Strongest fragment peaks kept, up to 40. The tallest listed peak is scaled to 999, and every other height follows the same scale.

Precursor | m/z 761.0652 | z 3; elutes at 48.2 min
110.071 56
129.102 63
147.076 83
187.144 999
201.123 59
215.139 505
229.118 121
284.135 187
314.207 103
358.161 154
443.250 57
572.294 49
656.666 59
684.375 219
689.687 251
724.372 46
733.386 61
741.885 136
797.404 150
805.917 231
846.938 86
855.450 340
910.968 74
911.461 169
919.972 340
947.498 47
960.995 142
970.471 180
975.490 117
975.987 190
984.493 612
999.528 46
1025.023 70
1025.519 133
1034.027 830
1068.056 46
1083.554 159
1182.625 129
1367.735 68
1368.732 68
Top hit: TIVEEVQDGKVISSREQVHQ - 0.99
Theoretical neutral mass: 2280.1710 Da | Cleavages seen: 12 of 19 | Measured neutral mass: 2280.174 Da | Order not shown by the fragments: T1-I2, G9-K10, S13-V18
Peaks accounted for: 187.14 = a2, 1034.03 = y18++, 984.49 = y17++, 215.14 = b2, 919.97 = y16++, 855.45 = y15++, 689.69 = y18+++, 805.92 = y14++, 684.38 = y12++, 975.99 = y17-NH3++, 284.14 = y2, 970.47 = y8, 911.46 = y16-NH3++, 1083.55 = y9, 358.16 = int VEE, 797.40 = y14-NH3++, 741.89 = y13++, 1025.52 = y18-NH3++, 1182.63 = y10, 229.12 = int VE, 975.49 = y17-H2O++, 314.21 = b3, 846.94 = y15-NH3++, 147.08 = y1, 910.97 = y16-H2O++, 1025.02 = y18-H2O++, 1368.73 = y12 iso1, 1367.74 = y12, 656.67 = y17+++, 201.12 = int IS, 443.25 = b4, 110.07 = H immonium, 572.29 = b5, 1068.06 = b19++, 999.53 = b18++

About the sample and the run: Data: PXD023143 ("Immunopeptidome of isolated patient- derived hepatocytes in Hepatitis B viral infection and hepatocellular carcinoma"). The sample material stems from Homo sapiens. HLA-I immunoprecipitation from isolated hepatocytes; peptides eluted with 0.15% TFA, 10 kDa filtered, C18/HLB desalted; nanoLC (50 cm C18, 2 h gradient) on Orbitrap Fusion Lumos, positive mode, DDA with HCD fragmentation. Sample conditions: extract: HLA-I bound peptides (immunoprecipitation). Enzyme field: none; sample not digested. The instrument was Orbitrap Fusion Lumos, and the fragmentation method was HCD.